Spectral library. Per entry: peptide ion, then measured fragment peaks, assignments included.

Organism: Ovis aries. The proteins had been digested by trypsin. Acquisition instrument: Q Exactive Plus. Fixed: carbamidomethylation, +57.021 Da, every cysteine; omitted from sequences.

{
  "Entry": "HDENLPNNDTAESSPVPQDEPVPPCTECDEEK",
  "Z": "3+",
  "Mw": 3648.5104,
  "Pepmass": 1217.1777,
  "mz": [253.093,276.155,341.145,441.171,442.193,470.188,496.177,531.276,567.240,581.267,584.213,585.229,609.262,632.744,638.314,649.285,666.308,669.335,678.346,680.253,742.301,765.381,809.296,860.290,878.459,910.344,934.401,965.389,982.465,989.327,1049.427,1070.373,1103.585,1112.483,1118.379,1136.389,1150.467,1167.429,1199.624,1200.603,1221.499,1246.474,1264.483,1350.553,1419.586,1420.586,1437.589,1460.603,1488.598,1489.591,1506.613,1524.618,1589.656,1590.640,1675.744,1692.747,1702.748,1703.722,1704.704,1705.687,1720.744,1929.796,2386.054,2387.977],
  "relInt": [3,3,13,3,5,28,5,10,6,7,4,4,22,34,6,2,17,5,3,5,3,5,3,10,3,6,3,5,2,6,6,5,3,3,8,4,3,13,2,4,6,8,100,7,3,3,5,16,3,3,8,9,3,3,2,10,4,8,9,5,33,11,5,4],
  "ann": ["b2","y2","internal-PQD","internal-PNND","","internal-PQDE","b4","","internal-PQDEP","a5","y9++","internal-PPCTE","b5","y10++","","","internal-PVPQDE","","","y5","","","y6","","","y7","b8","y16++","","","b9","y8","","","","","b10","y9","","","b11","y10-H2O","y10","b12","b13-H2O","b13-H2O iso1","b13","y12","","","b14-H2O","b14","y13","","","a16","b16-H2O","b16-NH3","","","b16","y16","b22",""]
}
Assignment confidence: firm